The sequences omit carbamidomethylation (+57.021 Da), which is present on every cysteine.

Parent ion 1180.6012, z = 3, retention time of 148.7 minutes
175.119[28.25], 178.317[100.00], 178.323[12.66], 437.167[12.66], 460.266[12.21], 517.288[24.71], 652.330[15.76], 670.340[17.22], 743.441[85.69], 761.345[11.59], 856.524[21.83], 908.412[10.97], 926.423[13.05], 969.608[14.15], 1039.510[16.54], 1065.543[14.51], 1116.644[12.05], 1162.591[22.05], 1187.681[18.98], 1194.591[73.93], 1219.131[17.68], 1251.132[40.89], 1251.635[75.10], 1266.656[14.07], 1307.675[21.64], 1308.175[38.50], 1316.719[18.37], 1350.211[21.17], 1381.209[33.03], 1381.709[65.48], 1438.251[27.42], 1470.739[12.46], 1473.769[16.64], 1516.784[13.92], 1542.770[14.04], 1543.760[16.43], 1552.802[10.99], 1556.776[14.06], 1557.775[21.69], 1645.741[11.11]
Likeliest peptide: YTGN(deam)ASALFILPDQDKMEEVEAM(ox)LLPETLKR (0.80)
Measured neutral mass: 3538.782 Da
Peak identities:
743.441 y(6)
1251.635 y(21)^2 M+1
1194.591 y(20)^2
1381.709 y(23)^2 M+1
1251.132 y(21)^2
1308.175 y(22)^2 M+1
1381.209 y(23)^2
175.119 y(1)
1162.591 y(20)-CH4SO^2
856.524 y(7)
1307.675 y(22)^2
1187.681 y(10)
1316.719 y(11)
1219.131 y(21)-CH4SO^2
1039.510 b(10)
969.608 y(8)
1516.784 y(26)^2
926.423 b(9)
437.167 b(4)
1116.644 y(9)
761.345 b(8)-H2O
908.412 b(9)-H2O

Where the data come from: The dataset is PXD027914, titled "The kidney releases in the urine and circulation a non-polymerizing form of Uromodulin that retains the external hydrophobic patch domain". The sample was prepared from Homo sapiens. Experimental condition: method: Orbitrap Fusion Lumos, trypsin digest, EThcD. Enzyme: trypsin. How were the ions fragmented? By HCD.